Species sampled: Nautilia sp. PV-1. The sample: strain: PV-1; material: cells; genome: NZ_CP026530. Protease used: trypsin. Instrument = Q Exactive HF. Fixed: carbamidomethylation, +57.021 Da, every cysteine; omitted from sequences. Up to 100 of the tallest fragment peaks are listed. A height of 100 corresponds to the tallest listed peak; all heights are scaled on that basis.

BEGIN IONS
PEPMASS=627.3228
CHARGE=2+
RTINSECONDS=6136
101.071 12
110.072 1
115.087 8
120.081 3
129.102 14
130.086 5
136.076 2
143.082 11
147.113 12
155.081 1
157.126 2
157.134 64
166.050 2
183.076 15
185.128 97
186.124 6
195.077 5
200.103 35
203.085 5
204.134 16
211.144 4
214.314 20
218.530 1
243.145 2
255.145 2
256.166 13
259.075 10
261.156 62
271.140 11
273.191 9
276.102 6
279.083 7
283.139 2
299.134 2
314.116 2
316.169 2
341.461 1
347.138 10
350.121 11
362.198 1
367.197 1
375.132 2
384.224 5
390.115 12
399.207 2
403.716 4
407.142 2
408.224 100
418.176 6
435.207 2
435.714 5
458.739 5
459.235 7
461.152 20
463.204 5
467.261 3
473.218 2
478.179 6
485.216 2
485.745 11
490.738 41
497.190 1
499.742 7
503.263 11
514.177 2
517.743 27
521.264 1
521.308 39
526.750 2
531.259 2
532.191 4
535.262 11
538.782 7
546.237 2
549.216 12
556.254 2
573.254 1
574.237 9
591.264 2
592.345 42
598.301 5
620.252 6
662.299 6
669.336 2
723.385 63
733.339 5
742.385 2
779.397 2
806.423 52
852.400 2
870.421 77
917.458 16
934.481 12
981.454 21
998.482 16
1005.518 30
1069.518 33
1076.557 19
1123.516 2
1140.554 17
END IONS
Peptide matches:
#1 IAAQM(ox)MAIFGGK, confident, 99%
Mods: oxidation on M5
Calculated mass: 1252.6308 Da
Mass error: +0.2 ppm
Bond coverage: 11 of 11
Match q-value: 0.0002
Neutral mass: 1252.631 Da
Order not shown by the fragments: none
Identified fragments: 101.07 (imm(Q)); 115.09 (internal AA-CO); 120.08 (imm(F)); 129.10 (y1-H2O); 130.09 (y1-NH3); 143.08 (internal AA); 147.11 (y1); 157.13 (a2); 185.13 (b2); 186.12 (y2-H2O); 200.10 (internal AQ); 203.09 (internal MA); 204.13 (y2); 243.15 (y3-H2O); 256.17 (b3); 261.16 (y3); 271.14 (internal AAQ); 276.10 (internal QM(ox)); 279.08 (internal M(ox)M); 316.17 (internal MAI); 347.14 (internal AQM(ox)); 350.12 (internal M(ox)MA); 362.20 (y7 2+); 367.20 (b4-NH3); 384.22 (b4); 403.72 (y8-CH4SO 2+); 407.14 (internal QM(ox)M); 408.22 (y4); 418.18 (internal AAQM(ox)); 435.71 (y8 2+); 463.20 (internal M(ox)MAI); 467.26 (b5-CH4SO); 478.18 (internal AQM(ox)M); 499.74 (y9 2+); 503.26 (a5); 521.31 (y5); 526.75 (y10-NH3 2+); 531.26 (b5); 535.26 (y10 2+); 592.35 (y6); 598.30 (b6-CH4SO); 662.30 (b6); 669.34 (b7-CH4SO); 723.39 (y7); 733.34 (b7); 806.42 (y8-CH4SO); 870.42 (y8); 934.48 (y9-CH4SO); 981.45 (y9-NH3); 998.48 (y9); 1005.52 (y10-CH4SO); 1069.52 (y10); 1076.56 (y11-CH4SO); 1140.55 (y11)